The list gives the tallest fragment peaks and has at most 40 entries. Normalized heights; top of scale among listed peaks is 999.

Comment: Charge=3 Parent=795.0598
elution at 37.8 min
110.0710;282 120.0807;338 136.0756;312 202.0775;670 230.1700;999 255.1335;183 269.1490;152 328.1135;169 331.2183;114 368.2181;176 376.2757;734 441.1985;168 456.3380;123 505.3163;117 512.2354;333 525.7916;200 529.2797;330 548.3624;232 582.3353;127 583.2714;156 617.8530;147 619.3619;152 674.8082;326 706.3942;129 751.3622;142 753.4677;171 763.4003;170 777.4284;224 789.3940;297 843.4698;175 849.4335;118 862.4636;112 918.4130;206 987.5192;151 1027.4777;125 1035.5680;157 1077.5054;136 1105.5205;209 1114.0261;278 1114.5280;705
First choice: (+229.16)-TSTSFEESLDLC(+57.02)VDTAK(+229.16) and a sodium ion in place of a proton (+21.982 Da), position not fixed by the fragments
ID confidence: toss-up
Other possibilities: none
Assignments: 230.1700 [intact tag] | 376.2757 [y1] | 120.0807 [immonium F] | 789.3940 [parent-NH3+++] | 548.3624 [y3] | 1035.5680 [y7] | 751.3622 [y11++] | 331.2183 [b1]

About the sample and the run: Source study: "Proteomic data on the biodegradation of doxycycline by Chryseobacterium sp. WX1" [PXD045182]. The sample comes from Chryseobacterium sp. P567. The protease used was trypsin. Spectra were recorded on Orbitrap Exploris 480 using HCD fragmentation.